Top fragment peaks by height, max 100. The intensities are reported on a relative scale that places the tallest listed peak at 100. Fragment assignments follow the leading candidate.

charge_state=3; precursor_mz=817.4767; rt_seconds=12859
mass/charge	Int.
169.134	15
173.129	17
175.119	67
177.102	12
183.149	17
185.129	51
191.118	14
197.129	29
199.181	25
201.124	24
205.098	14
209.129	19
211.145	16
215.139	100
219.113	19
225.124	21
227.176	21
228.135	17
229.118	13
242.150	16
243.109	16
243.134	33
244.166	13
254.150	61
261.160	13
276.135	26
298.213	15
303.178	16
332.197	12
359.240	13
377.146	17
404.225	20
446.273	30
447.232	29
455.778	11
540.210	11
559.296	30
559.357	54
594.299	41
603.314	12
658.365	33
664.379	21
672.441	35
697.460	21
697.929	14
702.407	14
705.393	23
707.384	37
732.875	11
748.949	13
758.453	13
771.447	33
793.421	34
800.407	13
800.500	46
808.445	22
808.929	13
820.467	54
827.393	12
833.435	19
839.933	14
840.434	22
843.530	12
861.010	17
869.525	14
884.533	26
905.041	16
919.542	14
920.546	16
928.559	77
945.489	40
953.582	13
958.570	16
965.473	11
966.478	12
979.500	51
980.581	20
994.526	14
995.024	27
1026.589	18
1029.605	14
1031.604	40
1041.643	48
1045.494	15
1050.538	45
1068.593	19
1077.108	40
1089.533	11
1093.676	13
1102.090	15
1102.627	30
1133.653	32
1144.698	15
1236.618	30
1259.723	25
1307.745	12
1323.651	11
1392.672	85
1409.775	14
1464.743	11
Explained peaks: y1 +R = 175.12 | y3 +AI = 359.24 | y4 +S = 446.27 | y5 +I = 559.36 | y6 +I = 672.44 | y7 +Q = 800.50 | y8 +Q = 928.56 | y9 +I = 1041.64 | y13 2+ = 748.95 | y15 2+ +QL = 869.53 | y16 2+ +A = 905.04 | y18 2+ +DQ = 1026.59 | y19 2+ +T = 1077.11 | y20 2+ +L = 1133.65 | b2 +AL = 185.13 | b3 +L = 298.21 | b13 = 1409.78 | b13 2+ = 705.39 | y8-H2O 2+ = 455.78 | y15-NH3 2+ = 861.01 | y19-NH3 2+ = 1068.59
Peptide: ALLTDQAQLNKNVIQQIISAIR (99%)
Molecular formula: C107H188N32O33
Calculated mass: 2449.4017 Da
Bond coverage: 14 of 21
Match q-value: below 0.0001
Species: Drosophila melanogaster
Observed mass: 2449.408 Da

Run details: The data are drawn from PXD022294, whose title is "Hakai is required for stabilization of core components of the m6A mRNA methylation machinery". Species sampled: Drosophila melanogaster. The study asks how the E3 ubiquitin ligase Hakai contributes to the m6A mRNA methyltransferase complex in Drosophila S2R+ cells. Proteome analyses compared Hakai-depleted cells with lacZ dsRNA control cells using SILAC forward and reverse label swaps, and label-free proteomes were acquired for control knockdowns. Recorded for this sample: strain: S2R+; material: cells; genotype: control knockdown (lacZ dsRNA). Proteolysis was carried out with trypsin. MS instrument: Q Exactive Plus | fragmentation: HCD.